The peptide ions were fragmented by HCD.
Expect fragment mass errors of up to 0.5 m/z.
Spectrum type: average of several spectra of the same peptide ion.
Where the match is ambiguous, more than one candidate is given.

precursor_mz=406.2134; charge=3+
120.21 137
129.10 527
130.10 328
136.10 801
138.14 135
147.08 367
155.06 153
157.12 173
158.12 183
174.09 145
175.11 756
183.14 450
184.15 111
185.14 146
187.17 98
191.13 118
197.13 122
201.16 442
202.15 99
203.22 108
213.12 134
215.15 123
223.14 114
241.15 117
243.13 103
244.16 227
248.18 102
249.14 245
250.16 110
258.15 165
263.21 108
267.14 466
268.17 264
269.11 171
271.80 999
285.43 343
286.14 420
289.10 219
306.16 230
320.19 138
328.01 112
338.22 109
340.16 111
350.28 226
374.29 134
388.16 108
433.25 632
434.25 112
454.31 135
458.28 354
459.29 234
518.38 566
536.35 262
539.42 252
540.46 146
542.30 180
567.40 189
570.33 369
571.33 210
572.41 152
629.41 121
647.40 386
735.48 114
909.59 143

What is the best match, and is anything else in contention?
1. REFHELVMR (high)

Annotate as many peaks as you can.
y1+ at 175.11; y2+ at 306.16; y3++ at 203.22; y4+ at 518.38; y5+ at 647.40; b2+ at 286.14; b3+ at 433.25; b4+ at 570.33; b4++ at 285.43; b5++ at 350.28; b6+++ at 271.80; y1-H2O+ at 157.12; y1-NH3+ at 158.12; a1+ at 129.10; a2+ at 258.15; imm F at 120.21; b3+ 13C at 434.25

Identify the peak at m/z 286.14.
The annotation at m/z 286.14 is b2+, which stands for the first 2 residues (RE), charge 1+.

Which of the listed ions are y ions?
y1, y2, y3, y4 and y5.